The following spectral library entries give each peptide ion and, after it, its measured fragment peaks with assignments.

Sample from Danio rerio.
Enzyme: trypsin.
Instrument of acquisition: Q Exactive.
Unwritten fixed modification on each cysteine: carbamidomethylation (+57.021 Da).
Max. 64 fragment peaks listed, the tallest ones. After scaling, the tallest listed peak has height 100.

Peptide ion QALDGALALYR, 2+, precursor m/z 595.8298
83.06	2.8,
84.04	10.7 (imm(Q-NH3)),
84.08	4.9,
86.10	100.0 (imm(L/I)),
101.07	6.9 (a1),
102.05	4.7,
110.07	6.2,
120.08	29.4,
129.10	8.9,
130.09	4.7,
136.08	11.3 (imm(Y)),
147.11	8.2,
154.10	7.7,
155.08	8.5,
172.11	10.3 (a2),
173.13	7.4,
175.12	11.9 (y1),
182.09	12.7 (b2-H2O),
183.11	2.4,
185.09	2.6,
197.13	2.3,
199.11	2.6,
200.10	7.0 (b2),
201.12	10.0 (int(LD-CO)),
213.03	6.6,
215.14	2.3,
227.10	2.6,
229.12	4.4 (int(LD)),
233.16	28.3,
235.01	3.1,
244.09	2.6 (int(DGA)),
260.20	5.5,
261.16	6.7,
268.16	3.1,
286.14	4.9 (int(LDG)),
295.18	3.3 (b3-H2O),
296.16	5.0 (b3-NH3),
313.19	4.8 (b3),
321.16	2.5 (y2-NH3),
338.18	3.2 (y2),
357.18	3.0 (int(ALDG)),
376.19	4.6,
407.73	9.5,
410.20	5.1 (b4-H2O),
430.30	2.9,
451.27	4.2 (y3),
468.21	5.2 (b5-NH3),
522.30	12.5 (y4),
527.28	4.5,
539.24	2.7 (b6-NH3),
555.27	4.9,
586.82	14.6 (p-H2O++),
588.37	9.2,
635.38	12.5 (y5),
670.30	3.4,
706.42	4.9 (y6),
717.41	4.8,
763.44	26.8 (y7),
814.46	28.8,
878.47	20.8 (y8),
929.49	8.8,
991.55	17.5 (y9),
1062.58	3.5 (y10),
1076.56	2.4
Estimated confidence: very high, 99%

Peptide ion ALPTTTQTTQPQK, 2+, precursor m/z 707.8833
110.07	22.8,
120.08	47.3,
129.10	67.3 (y1-H2O),
130.09	24.2 (y1-NH3),
136.08	15.3,
147.11	59.6 (y1),
153.10	16.7,
157.13	32.7 (a2),
171.11	21.1,
175.12	11.4,
181.10	26.6,
185.09	9.2,
185.16	19.1,
199.11	23.3,
213.16	12.5,
226.12	19.0,
245.10	31.5,
246.18	87.9,
260.19	12.3,
261.16	12.0,
277.12	44.4,
282.15	18.3 (int(PTT-H2O)),
292.13	23.7,
300.15	12.1 (int(PTT)),
308.09	19.7,
317.22	15.6,
334.14	32.4,
349.20	10.7,
352.05	29.8,
357.21	14.2,
372.22	68.0 (y3),
375.22	19.9,
376.18	15.8,
391.20	18.6,
403.21	19.3,
416.28	9.9,
418.23	16.6,
435.19	19.5,
445.17	11.7,
448.19	8.9,
463.18	100.0,
522.29	66.2,
534.25	13.4,
562.25	25.8,
573.60	9.4,
579.36	25.4,
580.36	28.7,
597.81	15.0,
615.82	38.2 (y11++),
636.34	22.3,
644.32	9.0,
649.35	13.3,
658.81	19.2,
689.37	11.8,
690.35	16.8,
702.38	19.0 (y6),
830.42	9.0,
859.91	21.9,
931.48	23.7 (y8),
1032.53	33.7 (y9),
1122.48	9.0,
1133.58	18.5 (y10),
1230.63	15.5 (y11),
1316.61	15.5
Estimated confidence: very high, 99%